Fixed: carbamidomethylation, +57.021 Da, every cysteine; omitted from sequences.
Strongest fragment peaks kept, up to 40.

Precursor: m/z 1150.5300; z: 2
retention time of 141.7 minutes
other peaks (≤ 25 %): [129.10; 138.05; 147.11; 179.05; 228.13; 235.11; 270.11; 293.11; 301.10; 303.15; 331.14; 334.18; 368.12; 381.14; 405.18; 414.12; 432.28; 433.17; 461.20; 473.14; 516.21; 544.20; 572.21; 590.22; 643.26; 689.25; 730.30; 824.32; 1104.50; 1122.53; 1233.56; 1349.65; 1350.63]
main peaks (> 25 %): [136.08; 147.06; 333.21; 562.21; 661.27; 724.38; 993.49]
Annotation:
147.11  y1
333.21  y3
432.28  y4
724.38  y6
993.49  y9
1122.53  y10
1349.65  y12
689.25  b7
129.10  y1-H2O
1233.56  y11-NH3
228.13  internal VQ
235.11  internal AY
270.11  internal PGD
293.11  internal YE
334.18  internal VAY
433.17  internal PGDY
562.21  internal PGDYE
136.08  immonium Y
Best hit: [Acetyl]-DGSCGVAYVVQEPGDYEVSVK [probable, 90%]
PTMs: acetylation on the N-terminus
Elemental formula: C99H150N24O37S
Explained intensity: 57%
Bonds covered: 8 of 20
Protein match: Filamin-A (FLNA, P21333)
Location: 2290-2310
Precursor neutral mass: 2299.045 Da
Order taken from the database: D1-A7, Y8-V9, V10-Q11, P13-D15, Y16-E17, S19-V20

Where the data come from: Sample origin: Homo sapiens. Conditions of this sample: material: peripheral blood mononuclear cells; treatment: inflammatory stimulation; extract: nuclear proteins; method: Q Exactive LC-MS/MS. Peptides were produced with trypsin as the protease. Tandem mass spectra were obtained by HCD.